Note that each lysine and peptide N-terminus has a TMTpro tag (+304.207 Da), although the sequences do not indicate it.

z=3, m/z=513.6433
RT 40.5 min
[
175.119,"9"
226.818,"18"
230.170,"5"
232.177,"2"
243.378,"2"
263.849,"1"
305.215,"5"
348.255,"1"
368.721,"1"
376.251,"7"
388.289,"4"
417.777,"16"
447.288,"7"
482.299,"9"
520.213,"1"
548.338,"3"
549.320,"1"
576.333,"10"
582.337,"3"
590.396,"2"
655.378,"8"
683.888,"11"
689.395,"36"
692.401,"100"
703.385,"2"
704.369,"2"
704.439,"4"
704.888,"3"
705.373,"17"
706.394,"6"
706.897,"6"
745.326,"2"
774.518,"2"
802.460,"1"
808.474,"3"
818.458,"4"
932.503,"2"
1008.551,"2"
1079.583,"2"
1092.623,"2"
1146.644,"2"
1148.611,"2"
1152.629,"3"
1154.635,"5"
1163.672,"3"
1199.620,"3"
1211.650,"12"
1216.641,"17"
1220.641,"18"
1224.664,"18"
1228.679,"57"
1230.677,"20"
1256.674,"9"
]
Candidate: AAEELNKR
Posterior probability: 99%
Mods: only the fixed ones
Error: +0.5 ppm
Matched intensity: 22%
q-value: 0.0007
Precursor neutral mass: 1537.908 Da
What each peak is: 175.119: y1, 417.777: y4++, 482.299: y5++, 1092.623: y6, 1163.672: y7, 582.337: y7++, 376.251: b1, 447.288: b2, 576.333: b3, 705.373: b4, 818.458: b5, 932.503: b6, 590.396: y2-NH3, 704.439: y3-NH3, 1146.644: y7-NH3, 348.255: a1, 548.338: a3, 305.215: cleaved tag

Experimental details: The proteins were cleaved with trypsin. Analysis was carried out on Orbitrap Fusion Lumos.